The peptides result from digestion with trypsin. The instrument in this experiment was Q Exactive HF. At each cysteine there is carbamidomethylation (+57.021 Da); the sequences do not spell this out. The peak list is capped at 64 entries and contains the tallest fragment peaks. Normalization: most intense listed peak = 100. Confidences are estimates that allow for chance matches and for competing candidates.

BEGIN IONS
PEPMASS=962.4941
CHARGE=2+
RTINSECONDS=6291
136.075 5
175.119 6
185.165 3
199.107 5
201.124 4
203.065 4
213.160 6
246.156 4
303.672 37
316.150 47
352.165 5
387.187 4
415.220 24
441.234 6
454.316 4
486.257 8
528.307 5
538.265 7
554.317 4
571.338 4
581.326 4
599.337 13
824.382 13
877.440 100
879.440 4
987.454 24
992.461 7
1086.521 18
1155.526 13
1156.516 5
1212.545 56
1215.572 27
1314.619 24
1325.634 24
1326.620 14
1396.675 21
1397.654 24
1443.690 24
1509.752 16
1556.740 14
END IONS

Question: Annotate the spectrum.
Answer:
136.075,Imm-Y
175.119,y1
185.165,internal-LV-CO
203.065,b2
213.160,internal-LV
246.156,y2
316.150,b3
415.220,b4
528.307,b5
538.265,y4
581.326,b6-H2O
599.337,b6
877.440,y7
992.461,y8
1155.526,y9
1212.545,y10
1325.634,y11
1396.675,y12
1509.752,y13

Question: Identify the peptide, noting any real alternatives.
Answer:
  SDLVIAIGYDPIEYEAR (confidence 90%)

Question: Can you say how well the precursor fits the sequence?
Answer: Error +5.8 ppm vs. calculated m/z 962.4886.

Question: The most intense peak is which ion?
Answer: m/z 877.440 is assigned as y7, that is, the last 7 residues (PIEYEAR), charge 1+.